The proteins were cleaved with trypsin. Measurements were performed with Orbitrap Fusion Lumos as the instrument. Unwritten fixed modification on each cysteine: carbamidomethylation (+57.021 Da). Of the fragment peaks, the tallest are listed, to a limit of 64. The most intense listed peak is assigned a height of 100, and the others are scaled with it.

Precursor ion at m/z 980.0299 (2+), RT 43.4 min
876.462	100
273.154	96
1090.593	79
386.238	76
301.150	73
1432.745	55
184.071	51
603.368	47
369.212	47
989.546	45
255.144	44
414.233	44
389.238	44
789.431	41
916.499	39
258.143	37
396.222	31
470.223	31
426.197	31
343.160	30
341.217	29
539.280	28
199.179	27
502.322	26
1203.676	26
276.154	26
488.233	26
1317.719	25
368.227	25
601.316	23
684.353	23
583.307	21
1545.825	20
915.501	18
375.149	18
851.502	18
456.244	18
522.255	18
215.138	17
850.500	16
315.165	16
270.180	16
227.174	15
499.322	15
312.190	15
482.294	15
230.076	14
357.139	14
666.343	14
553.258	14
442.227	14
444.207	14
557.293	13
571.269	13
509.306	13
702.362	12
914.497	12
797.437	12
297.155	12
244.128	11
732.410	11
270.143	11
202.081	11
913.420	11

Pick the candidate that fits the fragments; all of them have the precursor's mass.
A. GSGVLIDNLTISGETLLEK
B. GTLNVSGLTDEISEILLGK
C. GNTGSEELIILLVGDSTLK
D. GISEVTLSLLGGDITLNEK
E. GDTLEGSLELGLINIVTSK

A, which is GSGVLIDNLTISGETLLEK. Counting the matched b and y ions gives 16 for A, 0 for B, 0 for C, 2 for D and 0 for E.

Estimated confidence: 99%
Fragment assignments:
876.462 y8+
273.154 a4+
1090.593 y10+
386.238 a5+
301.150 b4+
1432.745 y13+
184.071 b3-H2O+
603.368 y5+
989.546 y9+
414.233 b5+
389.238 y3+
789.431 y7+
258.143 y2-H2O+
396.222 b5-H2O+
343.160 int IDN
199.179 int LI-CO
502.322 y4+
1203.676 y11+
276.154 y2+
1317.719 y12+
1545.825 y14+
375.149 int SGET
456.244 int LIDN
215.138 int LT
270.180 int GVL
227.174 int LI
230.076 int DN
444.207 int DNLT
509.306 b6-H2O+
244.128 int SGV
732.410 y6+
202.081 b3+